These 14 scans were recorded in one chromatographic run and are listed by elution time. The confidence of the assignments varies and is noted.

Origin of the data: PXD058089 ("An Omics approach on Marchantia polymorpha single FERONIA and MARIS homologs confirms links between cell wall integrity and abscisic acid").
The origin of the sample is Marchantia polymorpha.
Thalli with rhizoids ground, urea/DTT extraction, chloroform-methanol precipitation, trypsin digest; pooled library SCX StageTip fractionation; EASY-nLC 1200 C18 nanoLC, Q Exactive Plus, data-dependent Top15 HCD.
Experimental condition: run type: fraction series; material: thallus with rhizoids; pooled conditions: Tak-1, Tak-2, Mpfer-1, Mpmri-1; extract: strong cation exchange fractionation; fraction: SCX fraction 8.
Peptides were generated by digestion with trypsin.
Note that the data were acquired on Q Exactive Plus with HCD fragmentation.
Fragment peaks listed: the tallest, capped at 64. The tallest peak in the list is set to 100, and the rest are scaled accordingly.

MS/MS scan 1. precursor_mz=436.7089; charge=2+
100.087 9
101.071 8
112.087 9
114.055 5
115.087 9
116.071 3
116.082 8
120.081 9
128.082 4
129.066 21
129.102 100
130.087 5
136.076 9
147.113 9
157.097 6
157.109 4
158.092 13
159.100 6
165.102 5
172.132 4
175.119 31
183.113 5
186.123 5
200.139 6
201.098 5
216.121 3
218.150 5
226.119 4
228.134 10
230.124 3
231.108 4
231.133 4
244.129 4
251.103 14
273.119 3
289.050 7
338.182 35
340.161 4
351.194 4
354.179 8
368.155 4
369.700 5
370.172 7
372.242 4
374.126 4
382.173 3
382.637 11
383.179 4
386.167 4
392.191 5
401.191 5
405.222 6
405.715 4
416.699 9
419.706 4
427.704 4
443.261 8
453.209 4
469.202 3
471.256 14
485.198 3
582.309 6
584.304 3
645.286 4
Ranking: no reliable match
Measured neutral mass: 871.403 Da

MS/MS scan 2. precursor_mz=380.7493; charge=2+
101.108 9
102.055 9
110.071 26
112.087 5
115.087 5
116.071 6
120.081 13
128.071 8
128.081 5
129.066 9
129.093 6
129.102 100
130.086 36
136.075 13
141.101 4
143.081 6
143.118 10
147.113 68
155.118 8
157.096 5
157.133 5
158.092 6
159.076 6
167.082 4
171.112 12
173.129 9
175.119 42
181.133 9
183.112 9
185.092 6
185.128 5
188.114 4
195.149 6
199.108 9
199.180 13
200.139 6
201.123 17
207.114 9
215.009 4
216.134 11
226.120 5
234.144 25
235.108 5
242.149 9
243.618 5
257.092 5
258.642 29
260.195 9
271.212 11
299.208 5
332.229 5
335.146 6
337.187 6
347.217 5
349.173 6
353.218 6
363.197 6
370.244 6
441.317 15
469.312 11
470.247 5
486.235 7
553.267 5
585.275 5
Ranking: no reliable match
Measured neutral mass: 759.484 Da

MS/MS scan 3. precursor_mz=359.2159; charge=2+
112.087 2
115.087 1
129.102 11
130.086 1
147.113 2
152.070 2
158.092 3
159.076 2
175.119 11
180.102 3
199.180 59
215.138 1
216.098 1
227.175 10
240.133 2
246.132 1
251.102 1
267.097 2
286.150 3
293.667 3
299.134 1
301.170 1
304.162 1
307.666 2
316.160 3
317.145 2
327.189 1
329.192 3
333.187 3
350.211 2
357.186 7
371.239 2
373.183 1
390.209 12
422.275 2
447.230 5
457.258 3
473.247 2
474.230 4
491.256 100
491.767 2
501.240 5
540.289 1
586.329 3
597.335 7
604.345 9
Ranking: {"LITGGTR": "fairly confident"}
Modified residues: none; Error: -1.2 ppm; Bonds covered: 5 of 6; Measured neutral mass: 716.417 Da
Labelled peaks:
112.087 2 immonium R-NH3
115.087 1 ?
129.102 11 ?
130.086 1 ?
147.113 2 ?
152.070 2 ?
158.092 3 y(1)-NH3
159.076 2 int(TG)
175.119 11 y(1)
180.102 3 ?
199.180 59 a(2)
215.138 1 int(IT)
216.098 1 int(TGG)
227.175 10 b(2)
240.133 2 ?
246.132 1 y(5)++
251.102 1 ?
267.097 2 ?
286.150 3 ?
293.667 3 y(6)-H2O++
299.134 1 ?
301.170 1 ?
304.162 1 ?
307.666 2 ?
316.160 3 y(3)-NH3
317.145 2 int(TGGT)
327.189 1 ?
329.192 3 ?
333.187 3 y(3)
350.211 2 precursor-H2O++
357.186 7 ?
371.239 2 ?
373.183 1 y(4)-NH3
390.209 12 y(4)
422.275 2 ?
447.230 5 ?
457.258 3 ?
473.247 2 y(5)-H2O
474.230 4 y(5)-NH3
491.256 100 y(5)
491.767 2 ?
501.240 5 ?
540.289 1 ?
586.329 3 y(6)-H2O
597.335 7 ?
604.345 9 y(6)

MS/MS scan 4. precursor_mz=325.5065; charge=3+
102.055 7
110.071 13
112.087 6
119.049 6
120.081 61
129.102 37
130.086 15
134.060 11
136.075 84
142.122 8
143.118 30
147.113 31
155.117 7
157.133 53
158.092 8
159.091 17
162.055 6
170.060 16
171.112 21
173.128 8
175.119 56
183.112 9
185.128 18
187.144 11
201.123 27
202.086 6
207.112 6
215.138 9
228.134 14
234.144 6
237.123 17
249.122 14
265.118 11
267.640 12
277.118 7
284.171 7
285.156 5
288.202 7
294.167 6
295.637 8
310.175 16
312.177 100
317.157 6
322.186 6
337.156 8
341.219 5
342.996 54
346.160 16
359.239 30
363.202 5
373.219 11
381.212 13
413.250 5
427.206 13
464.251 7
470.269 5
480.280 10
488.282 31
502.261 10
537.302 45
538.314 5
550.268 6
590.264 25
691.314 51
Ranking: no reliable match
Measured neutral mass: 973.498 Da

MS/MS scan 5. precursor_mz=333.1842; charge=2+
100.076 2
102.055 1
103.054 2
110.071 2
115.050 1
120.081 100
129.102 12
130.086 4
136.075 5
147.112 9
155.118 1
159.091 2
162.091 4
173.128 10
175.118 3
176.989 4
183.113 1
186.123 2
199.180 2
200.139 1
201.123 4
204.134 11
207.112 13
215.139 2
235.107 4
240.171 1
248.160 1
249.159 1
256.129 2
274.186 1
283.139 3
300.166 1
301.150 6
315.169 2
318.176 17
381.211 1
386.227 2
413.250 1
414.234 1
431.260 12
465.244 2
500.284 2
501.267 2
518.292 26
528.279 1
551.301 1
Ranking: none found
Measured neutral mass: 664.354 Da

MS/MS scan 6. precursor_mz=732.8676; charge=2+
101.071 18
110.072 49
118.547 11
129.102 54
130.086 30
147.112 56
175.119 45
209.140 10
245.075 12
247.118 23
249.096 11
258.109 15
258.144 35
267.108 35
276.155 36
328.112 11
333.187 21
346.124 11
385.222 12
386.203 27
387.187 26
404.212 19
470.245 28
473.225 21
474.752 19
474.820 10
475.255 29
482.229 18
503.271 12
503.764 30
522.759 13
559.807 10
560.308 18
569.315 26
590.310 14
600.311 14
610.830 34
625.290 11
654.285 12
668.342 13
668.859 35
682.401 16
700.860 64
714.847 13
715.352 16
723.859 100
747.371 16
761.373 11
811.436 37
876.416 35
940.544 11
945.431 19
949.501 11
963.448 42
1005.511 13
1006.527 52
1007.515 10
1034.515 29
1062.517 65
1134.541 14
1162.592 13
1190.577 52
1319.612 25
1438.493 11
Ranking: no confident match
Measured neutral mass: 1463.721 Da

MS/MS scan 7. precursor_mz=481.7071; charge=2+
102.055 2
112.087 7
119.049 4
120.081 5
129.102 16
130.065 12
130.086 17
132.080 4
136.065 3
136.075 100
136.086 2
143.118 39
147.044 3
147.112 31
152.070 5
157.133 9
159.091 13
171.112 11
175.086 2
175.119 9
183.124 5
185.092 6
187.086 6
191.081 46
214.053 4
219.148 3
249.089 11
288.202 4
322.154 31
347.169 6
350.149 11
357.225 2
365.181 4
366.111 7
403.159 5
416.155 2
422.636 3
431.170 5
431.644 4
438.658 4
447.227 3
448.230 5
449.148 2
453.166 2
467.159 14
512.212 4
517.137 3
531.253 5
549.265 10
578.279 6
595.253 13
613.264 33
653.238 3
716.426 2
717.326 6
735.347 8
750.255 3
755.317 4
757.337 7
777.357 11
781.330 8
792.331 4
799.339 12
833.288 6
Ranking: no confident match
Measured neutral mass: 961.400 Da

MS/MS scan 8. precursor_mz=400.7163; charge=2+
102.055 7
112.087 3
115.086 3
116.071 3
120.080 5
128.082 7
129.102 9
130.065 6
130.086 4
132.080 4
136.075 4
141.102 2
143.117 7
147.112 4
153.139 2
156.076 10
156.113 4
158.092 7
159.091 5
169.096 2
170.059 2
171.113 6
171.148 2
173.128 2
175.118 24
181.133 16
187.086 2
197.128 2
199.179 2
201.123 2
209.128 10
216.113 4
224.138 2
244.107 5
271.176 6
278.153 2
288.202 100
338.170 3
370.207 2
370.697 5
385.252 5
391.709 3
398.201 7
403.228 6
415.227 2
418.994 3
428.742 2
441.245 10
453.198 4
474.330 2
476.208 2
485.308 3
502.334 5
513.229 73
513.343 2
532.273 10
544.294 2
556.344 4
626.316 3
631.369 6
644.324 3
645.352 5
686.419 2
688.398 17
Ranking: unidentified
Measured neutral mass: 799.418 Da

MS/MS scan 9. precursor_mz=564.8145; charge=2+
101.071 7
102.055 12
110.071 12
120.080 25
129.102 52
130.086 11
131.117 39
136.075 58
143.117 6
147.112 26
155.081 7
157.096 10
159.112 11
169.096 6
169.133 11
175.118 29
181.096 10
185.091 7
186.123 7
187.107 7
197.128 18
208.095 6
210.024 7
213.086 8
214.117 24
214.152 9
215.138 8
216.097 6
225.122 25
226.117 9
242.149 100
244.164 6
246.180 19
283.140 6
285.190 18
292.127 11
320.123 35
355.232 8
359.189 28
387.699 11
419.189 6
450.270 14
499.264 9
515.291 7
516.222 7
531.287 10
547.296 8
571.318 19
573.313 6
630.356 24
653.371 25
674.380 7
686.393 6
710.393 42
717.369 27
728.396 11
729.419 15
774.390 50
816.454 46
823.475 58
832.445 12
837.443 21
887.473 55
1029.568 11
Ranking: {"LQLGPGQLM(ox)R": "tentative"}
Measured neutral mass: 1127.614 Da
Labelled peaks:
101.071 7 immonium Q
102.055 12 ?
110.071 12 ?
120.080 25 ?
129.102 52 ?
130.086 11 ?
131.117 39 ?
136.075 58 ?
143.117 6 ?
147.112 26 ?
155.081 7 ?
157.096 10 ?
159.112 11 ?
169.096 6 ?
169.133 11 ?
175.118 29 y(1)
181.096 10 ?
185.091 7 ?
186.123 7 ?
187.107 7 ?
197.128 18 ?
208.095 6 ?
210.024 7 ?
213.086 8 ?
214.117 24 ?
214.152 9 a(2)
215.138 8 ?
216.097 6 ?
225.122 25 b(2)-NH3
226.117 9 ?
242.149 100 b(2)
244.164 6 ?
246.180 19 ?
283.140 6 int(PGQ)
285.190 18 ?
292.127 11 ?
320.123 35 ?
355.232 8 b(3)
359.189 28 y(6)++
387.699 11 y(7)++
419.189 6 ?
450.270 14 ?
499.264 9 ?
515.291 7 ?
516.222 7 ?
531.287 10 ?
547.296 8 ?
571.318 19 ?
573.313 6 ?
630.356 24 ?
653.371 25 y(6)-CH4SO
674.380 7 ?
686.393 6 ?
710.393 42 y(7)-CH4SO
717.369 27 y(6)
728.396 11 ?
729.419 15 ?
774.390 50 y(7)
816.454 46 ?
823.475 58 y(8)-CH4SO
832.445 12 ?
837.443 21 ?
887.473 55 y(8)
1029.568 11 ?

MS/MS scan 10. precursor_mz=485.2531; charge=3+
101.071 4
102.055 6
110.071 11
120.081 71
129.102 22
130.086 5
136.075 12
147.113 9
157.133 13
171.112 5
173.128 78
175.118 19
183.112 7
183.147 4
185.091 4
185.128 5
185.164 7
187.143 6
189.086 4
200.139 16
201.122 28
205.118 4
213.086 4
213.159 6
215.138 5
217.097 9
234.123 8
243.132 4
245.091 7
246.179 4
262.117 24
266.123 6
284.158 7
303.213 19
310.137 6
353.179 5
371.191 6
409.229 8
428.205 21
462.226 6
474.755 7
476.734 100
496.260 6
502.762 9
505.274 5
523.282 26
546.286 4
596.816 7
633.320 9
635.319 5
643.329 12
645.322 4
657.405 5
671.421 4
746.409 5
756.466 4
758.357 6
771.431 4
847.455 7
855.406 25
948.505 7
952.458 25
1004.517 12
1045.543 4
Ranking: {"FNFPTTLQSDKR": "confident"}
Modified residues: none; Error: +0.9 ppm; Bonds covered: 9 of 11; Measured neutral mass: 1452.737 Da
Labelled peaks:
101.071 4 immonium Q
102.055 6 ?
110.071 11 ?
120.081 71 immonium F
129.102 22 ?
130.086 5 ?
136.075 12 ?
147.113 9 ?
157.133 13 ?
171.112 5 ?
173.128 78 ?
175.118 19 y(1)
183.112 7 ?
183.147 4 ?
185.091 4 ?
185.128 5 ?
185.164 7 ?
187.143 6 ?
189.086 4 ?
200.139 16 ?
201.122 28 ?
205.118 4 ?
213.086 4 ?
213.159 6 ?
215.138 5 ?
217.097 9 ?
234.123 8 a(2)
243.132 4 ?
245.091 7 b(2)-NH3
246.179 4 ?
262.117 24 b(2)
266.123 6 ?
284.158 7 ?
303.213 19 y(2)
310.137 6 ?
353.179 5 ?
371.191 6 ?
409.229 8 ?
428.205 21 ?
462.226 6 ?
474.755 7 y(8)++
476.734 100 ?
496.260 6 ?
502.762 9 ?
505.274 5 y(4)
523.282 26 y(9)++
546.286 4 ?
596.816 7 y(10)++
633.320 9 y(5)
635.319 5 ?
643.329 12 ?
645.322 4 y(11)-NH3++
657.405 5 ?
671.421 4 ?
746.409 5 y(6)
756.466 4 ?
758.357 6 ?
771.431 4 ?
847.455 7 y(7)
855.406 25 ?
948.505 7 y(8)
952.458 25 ?
1004.517 12 ?
1045.543 4 y(9)
Probably mixed in: SLSTIPPDFSPHR, 3+, precursor 485.25. Ions: b(2) 201.122, y(3) 409.229, y(4) 496.260, y(5) 643.329, y(6) 758.357, y(7) 855.406, y(8) 952.458

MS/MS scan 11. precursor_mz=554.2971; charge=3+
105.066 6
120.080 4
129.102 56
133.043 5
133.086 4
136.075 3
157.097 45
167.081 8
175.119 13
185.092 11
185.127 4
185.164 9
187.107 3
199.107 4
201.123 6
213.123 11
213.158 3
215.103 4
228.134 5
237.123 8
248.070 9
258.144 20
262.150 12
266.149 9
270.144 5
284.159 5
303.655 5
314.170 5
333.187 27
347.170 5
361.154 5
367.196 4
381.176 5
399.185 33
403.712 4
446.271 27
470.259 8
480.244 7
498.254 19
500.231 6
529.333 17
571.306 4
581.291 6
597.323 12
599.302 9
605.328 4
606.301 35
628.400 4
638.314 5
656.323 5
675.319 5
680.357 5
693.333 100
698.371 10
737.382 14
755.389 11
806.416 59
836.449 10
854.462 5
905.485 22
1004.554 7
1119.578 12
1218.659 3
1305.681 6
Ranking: not identified
Measured neutral mass: 1659.869 Da

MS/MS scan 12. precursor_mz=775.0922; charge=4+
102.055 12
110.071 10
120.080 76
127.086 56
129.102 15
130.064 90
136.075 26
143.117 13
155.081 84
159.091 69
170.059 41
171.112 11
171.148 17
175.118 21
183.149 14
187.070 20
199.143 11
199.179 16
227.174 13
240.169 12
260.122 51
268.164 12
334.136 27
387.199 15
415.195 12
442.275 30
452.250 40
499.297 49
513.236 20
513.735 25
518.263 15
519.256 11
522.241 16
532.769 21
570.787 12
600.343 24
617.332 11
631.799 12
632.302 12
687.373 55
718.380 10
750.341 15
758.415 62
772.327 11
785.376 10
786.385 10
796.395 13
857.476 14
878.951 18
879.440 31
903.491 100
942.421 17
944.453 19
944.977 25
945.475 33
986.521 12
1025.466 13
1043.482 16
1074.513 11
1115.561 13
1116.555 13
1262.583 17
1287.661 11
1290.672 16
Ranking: unassigned
Measured neutral mass: 3096.340 Da

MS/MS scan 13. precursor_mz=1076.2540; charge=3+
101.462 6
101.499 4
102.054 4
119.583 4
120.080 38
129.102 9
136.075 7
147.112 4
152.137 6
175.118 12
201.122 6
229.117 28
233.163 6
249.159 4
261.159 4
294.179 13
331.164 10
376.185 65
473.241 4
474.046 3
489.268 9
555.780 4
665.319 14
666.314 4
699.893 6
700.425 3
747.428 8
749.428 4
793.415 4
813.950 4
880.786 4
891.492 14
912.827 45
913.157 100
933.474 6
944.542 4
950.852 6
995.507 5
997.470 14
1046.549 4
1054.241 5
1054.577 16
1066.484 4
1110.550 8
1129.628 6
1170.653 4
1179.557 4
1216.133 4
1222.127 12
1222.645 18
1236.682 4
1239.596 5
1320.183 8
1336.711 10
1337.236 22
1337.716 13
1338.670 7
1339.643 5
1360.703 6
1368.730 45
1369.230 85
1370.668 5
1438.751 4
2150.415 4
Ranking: no confident match
Measured neutral mass: 3225.740 Da

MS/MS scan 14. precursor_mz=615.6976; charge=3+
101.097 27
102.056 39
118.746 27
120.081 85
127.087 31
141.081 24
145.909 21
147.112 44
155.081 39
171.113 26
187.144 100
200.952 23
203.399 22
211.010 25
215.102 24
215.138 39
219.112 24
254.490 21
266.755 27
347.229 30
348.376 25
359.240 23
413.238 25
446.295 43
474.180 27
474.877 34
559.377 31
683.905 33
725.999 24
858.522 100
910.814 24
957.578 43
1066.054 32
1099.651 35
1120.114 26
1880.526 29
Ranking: {"TIAFALEAAVDALIVSLK": "fairly confident"}
Modified residues: none; Error: +2.7 ppm; Bonds covered: 6 of 17; Measured neutral mass: 1844.071 Da
Labelled peaks:
101.097 27 ?
102.056 39 immonium E
118.746 27 ?
120.081 85 immonium F
127.087 31 ?
141.081 24 ?
145.909 21 ?
147.112 44 y(1)
155.081 39 ?
171.113 26 int(AV)
187.144 100 a(2)
200.952 23 ?
203.399 22 ?
211.010 25 ?
215.102 24 int(VD)
215.138 39 b(2)
219.112 24 int(AF)
254.490 21 ?
266.755 27 ?
347.229 30 y(3)
348.376 25 ?
359.240 23 ?
413.238 25 int(DALI)
446.295 43 y(4)
474.180 27 ?
474.877 34 ?
559.377 31 y(5)
683.905 33 ?
725.999 24 ?
858.522 100 y(8)
910.814 24 ?
957.578 43 ?
1066.054 32 ?
1099.651 35 ?
1120.114 26 ?
1880.526 29 ?